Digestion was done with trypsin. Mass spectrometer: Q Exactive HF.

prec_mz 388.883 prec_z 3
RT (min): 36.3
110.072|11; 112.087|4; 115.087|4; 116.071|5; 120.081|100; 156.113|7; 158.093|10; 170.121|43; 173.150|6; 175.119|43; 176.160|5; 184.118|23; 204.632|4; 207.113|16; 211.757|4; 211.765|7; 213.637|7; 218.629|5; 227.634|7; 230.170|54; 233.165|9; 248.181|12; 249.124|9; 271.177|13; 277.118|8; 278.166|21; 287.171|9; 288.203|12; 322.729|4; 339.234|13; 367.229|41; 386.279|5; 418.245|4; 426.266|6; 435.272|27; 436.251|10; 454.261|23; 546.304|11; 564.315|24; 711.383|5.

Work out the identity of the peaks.
175.119 [y1], 288.203 [y2], 435.272 [y3], 564.315 [y4], 711.383 [y5], 367.229 [b1], 184.118 [b1^2], 454.261 [b2], 227.634 [b2^2], 158.093 [y1-NH3], 271.177 [y2-NH3], 418.245 [y3-NH3], 546.304 [y4-H2O], 436.251 [b2-H2O], 218.629 [b2-H2O^2], 339.234 [a1], 426.266 [a2], 249.124 [internal-FE-CO], 277.118 [internal-FE], 110.072 [H immonium], 112.087 [R-NH3 immonium], 120.081 [F immonium], 230.170 [tag ion]

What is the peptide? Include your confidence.
[TMT6plex]-HSFEFLR (99%)

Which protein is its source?
Asparagine--tRNA ligase (asnS, Q31Q07), residues 113 to 119 (shared; other genes: 1).

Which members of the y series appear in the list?
y1, y2, y3, y4 and y5.